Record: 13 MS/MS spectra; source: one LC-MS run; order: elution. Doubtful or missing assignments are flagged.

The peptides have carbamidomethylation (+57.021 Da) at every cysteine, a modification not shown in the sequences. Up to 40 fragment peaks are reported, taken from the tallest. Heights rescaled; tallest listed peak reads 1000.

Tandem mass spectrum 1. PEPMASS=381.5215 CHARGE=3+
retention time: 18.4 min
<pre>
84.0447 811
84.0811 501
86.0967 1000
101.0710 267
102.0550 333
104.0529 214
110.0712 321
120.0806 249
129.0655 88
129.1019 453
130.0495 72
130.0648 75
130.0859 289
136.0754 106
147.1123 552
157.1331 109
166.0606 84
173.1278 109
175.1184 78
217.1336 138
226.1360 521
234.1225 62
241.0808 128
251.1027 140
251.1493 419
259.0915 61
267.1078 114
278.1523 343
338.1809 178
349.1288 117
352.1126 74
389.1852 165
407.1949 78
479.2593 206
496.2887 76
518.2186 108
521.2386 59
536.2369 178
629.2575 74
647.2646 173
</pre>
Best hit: IHEVQEEMK
Confidence: 0.98
Lower-ranked matches: none close
Calculated mass: 1141.5438 Da; Precursor error: -1.0 ppm; Protein match: Ubiquitin conjugation factor E4 B (UBE4B, O95155)
Fragment assignments: imm. E-H2O at 84.04, imm. K-NH3 at 84.08, imm. L/I at 86.10, imm. Q at 101.07, imm. E at 102.06, imm. M at 104.05, imm. H at 110.07, y1-H2O at 129.10, y1-NH3 at 130.09, y1 at 147.11, internal-EE-H2O at 241.08, b2 at 251.15, internal-EE at 259.09, internal-HE at 267.11, y2 at 278.15, y3-H2O at 389.19, y3 at 407.19, b4 at 479.26, y4 at 536.24, y5-NH3 at 647.26

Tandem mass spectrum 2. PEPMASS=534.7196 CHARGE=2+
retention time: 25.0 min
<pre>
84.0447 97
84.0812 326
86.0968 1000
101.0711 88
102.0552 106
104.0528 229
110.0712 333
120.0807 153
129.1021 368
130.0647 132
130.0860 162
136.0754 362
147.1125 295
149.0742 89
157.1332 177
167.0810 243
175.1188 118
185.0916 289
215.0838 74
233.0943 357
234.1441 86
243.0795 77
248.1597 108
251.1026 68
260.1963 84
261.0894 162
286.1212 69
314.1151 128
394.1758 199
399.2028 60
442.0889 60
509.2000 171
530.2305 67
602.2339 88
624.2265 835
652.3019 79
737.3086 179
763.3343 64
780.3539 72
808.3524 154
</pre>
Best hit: EMAIN[+0.9840]DCSK
Confidence: 0.99
Lower-ranked matches: none close
Calculated mass: 1067.4263 Da; Precursor error: -1.6 ppm; Protein match: Tetratricopeptide repeat protein 1 (TTC1, Q99614)
Fragment assignments: imm. E-H2O at 84.04, imm. K-NH3 at 84.08, imm. L/I at 86.10, a1 at 102.06, imm. M at 104.05, y1-H2O at 129.10, y1-NH3 at 130.09, y1 at 147.11, a2 at 233.09, y2 at 234.14, b2-H2O at 243.08, b2 at 261.09, b3-H2O at 314.12, y3 at 394.18, y4 at 509.20, y5 at 624.23, y6 at 737.31, y7 at 808.35

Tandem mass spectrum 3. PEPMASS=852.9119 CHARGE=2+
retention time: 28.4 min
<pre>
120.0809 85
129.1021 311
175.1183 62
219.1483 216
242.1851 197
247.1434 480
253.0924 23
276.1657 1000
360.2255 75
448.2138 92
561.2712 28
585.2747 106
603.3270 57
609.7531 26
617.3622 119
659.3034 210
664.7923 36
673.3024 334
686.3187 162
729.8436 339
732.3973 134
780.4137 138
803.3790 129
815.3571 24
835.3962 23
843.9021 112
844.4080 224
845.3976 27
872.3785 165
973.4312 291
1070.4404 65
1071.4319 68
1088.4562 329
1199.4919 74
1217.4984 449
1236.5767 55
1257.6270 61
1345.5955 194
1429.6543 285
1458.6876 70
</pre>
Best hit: VFLKEDTGETHGDTR
Confidence: 0.99
Lower-ranked matches: none close
Calculated mass: 1703.8115 Da; Precursor error: -1.3 ppm; Protein match: Serum response factor-binding protein 1 (SRFBP1, Q8NEF9)
Fragment assignments: imm. F at 120.08, y1 at 175.12, a2 at 219.15, internal-LK at 242.19, b2 at 247.14, y2 at 276.17, b3 at 360.23, y4 at 448.21, y5 at 585.27, b5 at 617.36, y12-NH3 2+ at 664.79, y12 2+ at 673.30, y6 at 686.32, y13 2+ at 729.84, b6 at 732.40, y14 2+ at 803.38, y7 at 815.36, precursor-H2O 2+ at 843.90, precursor-H2O 2+ isotope at 844.41, y8 at 872.38, y9 at 973.43, y10-H2O at 1070.44, y10-NH3 at 1071.43, y10 at 1088.46, y11-H2O at 1199.49, y11 at 1217.50, y12 at 1345.60, b13 at 1429.65, y13 at 1458.69

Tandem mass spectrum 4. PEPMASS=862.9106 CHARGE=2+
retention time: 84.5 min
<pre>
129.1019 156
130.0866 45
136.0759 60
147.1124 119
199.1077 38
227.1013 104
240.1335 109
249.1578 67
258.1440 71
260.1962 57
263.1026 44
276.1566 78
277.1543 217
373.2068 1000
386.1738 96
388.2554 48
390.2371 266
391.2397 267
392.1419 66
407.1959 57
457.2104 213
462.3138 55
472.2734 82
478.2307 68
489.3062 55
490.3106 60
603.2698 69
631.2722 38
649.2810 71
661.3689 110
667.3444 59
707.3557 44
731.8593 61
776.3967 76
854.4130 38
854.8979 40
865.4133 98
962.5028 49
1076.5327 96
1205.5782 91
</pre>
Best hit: FDEKENVSN[+0.9840]CIQLK
Confidence: 0.98
Lower-ranked matches: none close
Calculated mass: 1723.8087 Da; Precursor error: -1.2 ppm; Protein match: Malignant T-cell-amplified sequence 1 (MCTS1, Q9ULC4)
Fragment assignments: y1-H2O at 129.10, y1-NH3 at 130.09, y1 at 147.11, y2 at 260.20, b2 at 263.10, y3 at 388.26, b3 at 392.14, b5-H2O at 631.27, b5 at 649.28, y5 at 661.37, y11 2+ at 667.34, y12 2+ at 731.86, y6 at 776.40, y8 at 962.50, y9 at 1076.53, y10 at 1205.58

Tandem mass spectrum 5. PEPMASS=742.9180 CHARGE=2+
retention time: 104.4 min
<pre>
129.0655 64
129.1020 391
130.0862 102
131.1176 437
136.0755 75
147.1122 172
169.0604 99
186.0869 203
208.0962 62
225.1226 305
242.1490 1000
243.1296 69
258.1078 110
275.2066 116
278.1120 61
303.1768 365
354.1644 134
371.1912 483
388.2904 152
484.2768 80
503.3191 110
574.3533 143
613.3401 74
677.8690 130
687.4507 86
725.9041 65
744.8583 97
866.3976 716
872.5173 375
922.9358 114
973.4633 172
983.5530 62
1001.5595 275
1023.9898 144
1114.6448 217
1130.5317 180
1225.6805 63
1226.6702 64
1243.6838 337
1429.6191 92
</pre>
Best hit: LQELEGQIADLKK
Confidence: 0.99
Lower-ranked matches: none close
Calculated mass: 1483.8246 Da; Precursor error: -2.1 ppm
Fragment assignments: y1-H2O at 129.10, y1-NH3 at 130.09, y1 at 147.11, internal-GQ at 186.09, b2-NH3 at 225.12, b2 at 242.15, internal-QE at 258.11, y2 at 275.21, b3-NH3 at 354.16, b3 at 371.19, y3 at 388.29, b4 at 484.28, y4 at 503.32, y5 at 574.35, y11-H2O 2+ at 613.34, y8 at 872.52, y9-H2O at 983.55, y9 at 1001.56, y10 at 1114.64, y11-H2O at 1225.68, y11 at 1243.68

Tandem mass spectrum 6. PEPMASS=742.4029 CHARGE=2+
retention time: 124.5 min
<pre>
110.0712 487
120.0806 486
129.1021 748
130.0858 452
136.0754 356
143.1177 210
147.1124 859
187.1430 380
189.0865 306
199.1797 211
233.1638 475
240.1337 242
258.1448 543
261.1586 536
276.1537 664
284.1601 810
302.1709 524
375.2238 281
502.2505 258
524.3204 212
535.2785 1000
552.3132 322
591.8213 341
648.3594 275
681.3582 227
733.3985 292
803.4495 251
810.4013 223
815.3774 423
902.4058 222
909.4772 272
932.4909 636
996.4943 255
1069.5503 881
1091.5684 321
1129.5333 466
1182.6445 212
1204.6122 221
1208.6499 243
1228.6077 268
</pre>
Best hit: TSLLHEEVSLVEK
Confidence: 0.99
Lower-ranked matches: none close
Calculated mass: 1482.7930 Da; Precursor error: -1.2 ppm; Protein match: TATA box-binding protein-associated factor RNA polymerase I subunit B (TAF1B, Q53T94)
Fragment assignments: imm. H at 110.07, y1-H2O at 129.10, y1-NH3 at 130.09, y1 at 147.11, b2 at 189.09, y2-H2O at 258.14, y2 at 276.15, b3-H2O at 284.16, b3 at 302.17, y3 at 375.22, a5 at 524.32, y9 2+ at 535.28, b5 at 552.31, y10 2+ at 591.82, y11 2+ at 648.36, b6 at 681.36, precursor-H2O 2+ at 733.40, y7 at 803.45, b7 at 810.40, y8 at 932.49, b9 at 996.49, y9 at 1069.55, b10-H2O at 1091.57, y10 at 1182.64, b11 at 1208.65

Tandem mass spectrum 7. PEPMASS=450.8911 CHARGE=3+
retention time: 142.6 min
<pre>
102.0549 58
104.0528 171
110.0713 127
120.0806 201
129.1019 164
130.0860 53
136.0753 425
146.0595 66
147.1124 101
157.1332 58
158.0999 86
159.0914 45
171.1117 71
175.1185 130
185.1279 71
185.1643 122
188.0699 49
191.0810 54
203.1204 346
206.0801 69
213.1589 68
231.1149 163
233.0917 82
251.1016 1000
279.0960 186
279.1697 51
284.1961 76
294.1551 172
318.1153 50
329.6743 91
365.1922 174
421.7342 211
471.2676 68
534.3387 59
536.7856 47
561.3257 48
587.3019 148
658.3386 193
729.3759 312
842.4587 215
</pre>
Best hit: DYMVLAAHFQR
Confidence: 0.99
Lower-ranked matches: none close
Calculated mass: 1349.6550 Da; Precursor error: -2.6 ppm; Protein match: Zinc finger protein 592 (ZNF592, Q92610)
Fragment assignments: imm. M at 104.05, imm. H at 110.07, imm. F at 120.08, imm. Y at 136.08, internal-LA-CO at 157.13, y1 at 175.12, internal-LA at 185.13, internal-VL-CO at 185.16, internal-MV-CO at 203.12, internal-VL at 213.16, internal-MV at 231.11, a2 at 251.10, b2 at 279.10, internal-VLA at 284.20, y4 2+ at 294.16, y5 2+ at 329.67, y6 2+ at 365.19, y7 2+ at 421.73, y8 2+ at 471.27, y9 2+ at 536.79, y4 at 587.30, y5 at 658.34, y6 at 729.38, y7 at 842.46

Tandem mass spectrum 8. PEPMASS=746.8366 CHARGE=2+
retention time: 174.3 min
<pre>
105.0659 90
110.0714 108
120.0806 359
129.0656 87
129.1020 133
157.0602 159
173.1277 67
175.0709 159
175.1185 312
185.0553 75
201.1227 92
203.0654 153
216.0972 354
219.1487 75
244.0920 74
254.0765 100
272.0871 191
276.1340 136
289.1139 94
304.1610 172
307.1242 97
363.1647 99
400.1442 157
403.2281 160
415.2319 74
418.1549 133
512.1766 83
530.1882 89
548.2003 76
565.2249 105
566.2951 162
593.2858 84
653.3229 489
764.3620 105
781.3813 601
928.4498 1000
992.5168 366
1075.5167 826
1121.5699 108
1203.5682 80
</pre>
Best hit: N[+0.9840]SSQFFQSYVER
Confidence: 0.99
Lower-ranked matches: none close
Calculated mass: 1491.6630 Da; Precursor error: -2.9 ppm; Protein match: Cytoskeleton-associated protein 5 (CKAP5, Q14008)
Fragment assignments: imm. F at 120.08, a2 at 175.07, y1 at 175.12, b2-H2O at 185.06, b2 at 203.07, internal-SQ at 216.10, b3-H2O at 272.09, internal-QF at 276.13, y2 at 304.16, internal-SQF at 363.16, b4-H2O at 400.14, y3 at 403.23, b4 at 418.15, b5-NH3 at 548.20, b5 at 565.22, y4 at 566.30, y9-H2O 2+ at 593.29, y5 at 653.32, y6-NH3 at 764.36, y6 at 781.38, y7 at 928.45, y8 at 1075.52, y9 at 1203.57

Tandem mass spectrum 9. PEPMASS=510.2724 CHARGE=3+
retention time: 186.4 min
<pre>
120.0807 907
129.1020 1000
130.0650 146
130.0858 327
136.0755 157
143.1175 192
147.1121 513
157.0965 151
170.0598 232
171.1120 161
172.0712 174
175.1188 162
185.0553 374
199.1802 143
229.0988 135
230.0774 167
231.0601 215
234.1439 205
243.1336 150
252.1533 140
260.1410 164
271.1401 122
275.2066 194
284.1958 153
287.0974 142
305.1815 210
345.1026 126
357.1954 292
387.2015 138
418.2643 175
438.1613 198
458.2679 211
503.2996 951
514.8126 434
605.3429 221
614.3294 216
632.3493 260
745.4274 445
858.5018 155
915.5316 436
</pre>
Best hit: DNN[+0.9840]GVIGLLEPMKK
Confidence: 0.80
Lower-ranked matches: DN[+0.9840]NGVIGLLEPMKK, probability 0.20
Protein match: Regulator of chromosome condensation (RCC1, P18754)
Fragment assignments for the first candidate: y1-H2O at 129.10, y1-NH3 at 130.09, internal-IG-CO at 143.12, y1 at 147.11, internal-GV at 157.10, internal-IG at 171.11, internal-PM at 229.10, b2 at 230.08, internal-LE at 243.13, y4 2+ at 252.15, internal-MK at 260.14, y2 at 275.21, internal-IGL at 284.20, internal-NN[+0.9840]G at 287.10, b3 at 345.10, internal-PMK at 357.20, y8 2+ at 458.27, y4 at 503.30, y9 2+ at 514.81, y5-H2O at 614.33, y5 at 632.35, y6 at 745.43, y7 at 858.50, y8 at 915.53

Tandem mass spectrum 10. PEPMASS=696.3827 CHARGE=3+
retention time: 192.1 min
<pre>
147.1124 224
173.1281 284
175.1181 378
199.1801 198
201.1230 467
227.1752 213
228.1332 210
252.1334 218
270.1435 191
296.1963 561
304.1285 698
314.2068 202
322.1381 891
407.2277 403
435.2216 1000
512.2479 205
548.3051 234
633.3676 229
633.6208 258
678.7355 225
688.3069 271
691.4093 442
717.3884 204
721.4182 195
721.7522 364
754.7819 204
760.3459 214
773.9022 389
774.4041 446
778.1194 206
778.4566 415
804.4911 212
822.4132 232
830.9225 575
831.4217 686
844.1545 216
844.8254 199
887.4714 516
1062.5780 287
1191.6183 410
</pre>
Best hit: LSLLNGGLQEEELSTSLKR
Confidence: 0.99
Lower-ranked matches: none close
Calculated mass: 2086.1270 Da; Precursor error: -0.3 ppm; Protein match: Kinesin-like protein KIF20A (KIF20A, O95235)
Fragment assignments: a2 at 173.13, y1 at 175.12, b2 at 201.12, internal-GGL at 228.13, b3-H2O at 296.20, b3 at 314.21, y6 at 691.41, y14 2+ at 773.90, y14 2+ isotope at 774.40, y7 at 804.49, y15-NH3 2+ at 822.41, y15 2+ at 830.92, y15 2+ isotope at 831.42, y16 2+ at 887.47, y9 at 1062.58, y10 at 1191.62

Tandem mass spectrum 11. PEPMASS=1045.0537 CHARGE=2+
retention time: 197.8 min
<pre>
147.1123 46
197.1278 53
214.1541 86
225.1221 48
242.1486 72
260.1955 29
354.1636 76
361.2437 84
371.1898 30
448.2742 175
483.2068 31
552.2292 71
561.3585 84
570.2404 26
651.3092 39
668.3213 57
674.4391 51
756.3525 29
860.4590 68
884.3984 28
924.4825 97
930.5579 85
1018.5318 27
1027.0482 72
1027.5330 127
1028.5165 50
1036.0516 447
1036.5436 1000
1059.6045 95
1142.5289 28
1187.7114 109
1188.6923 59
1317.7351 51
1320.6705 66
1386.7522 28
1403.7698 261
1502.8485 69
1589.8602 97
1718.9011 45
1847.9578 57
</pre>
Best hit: QLEESVSEKEQQLLSTLK
Confidence: 0.99
Lower-ranked matches: none close
Calculated mass: 2088.0950 Da; Precursor error: -1.0 ppm; Protein match: Chromosome-associated kinesin KIF4A (KIF4A, O95239)
Fragment assignments: y1 at 147.11, a2 at 214.15, b2-NH3 at 225.12, b2 at 242.15, y2 at 260.20, b3-NH3 at 354.16, y3 at 361.24, b3 at 371.19, y4 at 448.27, b4-NH3 at 483.21, y5 at 561.36, b5-NH3 at 570.24, b6-H2O at 668.32, y6 at 674.44, b8-H2O at 884.40, y16 2+ at 924.48, y8 at 930.56, precursor-H2O 2+ at 1036.05, precursor-NH3 2+ at 1036.54, y9 at 1059.60, b10-NH3 at 1142.53, y10 at 1187.71, y12-NH3 at 1386.75, y12 at 1403.77, y13 at 1502.85, y14 at 1589.86, y15 at 1718.90, y16 at 1847.96

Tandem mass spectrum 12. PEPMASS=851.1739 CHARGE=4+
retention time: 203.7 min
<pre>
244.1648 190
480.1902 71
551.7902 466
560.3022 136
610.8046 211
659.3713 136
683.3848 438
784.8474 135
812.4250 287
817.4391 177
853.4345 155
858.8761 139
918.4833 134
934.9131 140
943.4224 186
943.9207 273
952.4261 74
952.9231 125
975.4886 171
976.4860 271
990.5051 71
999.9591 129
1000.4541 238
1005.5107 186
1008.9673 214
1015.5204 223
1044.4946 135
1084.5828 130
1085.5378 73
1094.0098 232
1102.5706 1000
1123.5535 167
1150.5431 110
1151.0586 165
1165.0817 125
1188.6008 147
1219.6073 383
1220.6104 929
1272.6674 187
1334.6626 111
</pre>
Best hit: DVHKGESGSQEGGVNSFSTLIGLPSTSAVTSQPK
Confidence: 0.90
Lower-ranked matches: none close
Calculated mass: 3400.6747 Da; Precursor error: -2.4 ppm; Protein match: Protein AF-10 (MLLT10, P55197)
Fragment assignments: y2 at 244.16, y11 2+ at 551.79, y5 at 560.30, y6 at 659.37, b16 2+ at 784.85, y8 at 817.44, y9 at 918.48, b19-H2O 2+ at 943.42, b19-NH3 2+ at 943.92, b19 2+ at 952.43, b19 2+ isotope at 952.92, b20-H2O 2+ at 999.96, b20-NH3 2+ at 1000.45, y10 at 1005.51, b20 2+ at 1008.97, y11-NH3 at 1085.54, b22 2+ at 1094.01, y11 at 1102.57, b23 2+ at 1150.54, y13 at 1272.67

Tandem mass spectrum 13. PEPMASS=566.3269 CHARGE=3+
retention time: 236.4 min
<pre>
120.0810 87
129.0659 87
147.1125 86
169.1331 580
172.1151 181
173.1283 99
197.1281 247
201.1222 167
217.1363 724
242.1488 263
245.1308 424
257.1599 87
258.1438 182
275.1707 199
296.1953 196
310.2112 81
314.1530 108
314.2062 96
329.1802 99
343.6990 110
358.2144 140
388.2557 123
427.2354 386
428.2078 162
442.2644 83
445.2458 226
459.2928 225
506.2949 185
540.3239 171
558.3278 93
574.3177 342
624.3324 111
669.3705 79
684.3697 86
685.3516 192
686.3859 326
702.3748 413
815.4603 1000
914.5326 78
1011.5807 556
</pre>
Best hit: MLLSLQPVLQDAIQK
Confidence: 0.99
Lower-ranked matches: none close
Calculated mass: 1695.9593 Da; Precursor error: -0.3 ppm; Protein match: Mediator of RNA polymerase II transcription subunit 13 (MED13, Q9UHV7)
Fragment assignments: y1 at 147.11, internal-PV-CO at 169.13, internal-LS-CO at 173.13, internal-PV at 197.13, internal-LS at 201.12, a2 at 217.14, internal-LQ at 242.15, b2 at 245.13, y2-H2O at 257.16, y2-NH3 at 258.14, y2 at 275.17, internal-LLS-H2O at 296.20, internal-PVL at 310.21, internal-LLS at 314.21, internal-SLQ at 329.18, b3 at 358.21, y3 at 388.26, b4-H2O at 427.24, y4-NH3 at 442.26, b4 at 445.25, y4 at 459.29, y9 2+ at 506.29, b5-H2O at 540.32, b5 at 558.33, y5 at 574.32, internal-PVLQDA at 624.33, b6-NH3 at 669.37, y6-H2O at 684.37, y6-NH3 at 685.35, b6 at 686.39, y6 at 702.37, y7 at 815.46, y8 at 914.53, y9 at 1011.58

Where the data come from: Source species: Homo sapiens. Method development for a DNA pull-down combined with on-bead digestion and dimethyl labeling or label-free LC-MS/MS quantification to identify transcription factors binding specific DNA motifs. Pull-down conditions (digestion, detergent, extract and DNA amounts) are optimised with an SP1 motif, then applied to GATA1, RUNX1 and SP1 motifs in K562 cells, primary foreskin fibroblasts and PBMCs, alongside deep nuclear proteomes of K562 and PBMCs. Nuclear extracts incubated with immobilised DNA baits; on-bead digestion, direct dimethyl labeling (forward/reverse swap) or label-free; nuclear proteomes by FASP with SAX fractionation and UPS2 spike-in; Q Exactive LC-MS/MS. Conditions of this sample: strain: K562; treatment: none (nuclear proteome); extract: nuclear extract, FASP digest; method: label-free, SAX fractionation; fraction: SAX pH 8. Proteins were proteolysed with trypsin. Spectra were acquired by HCD fragmentation.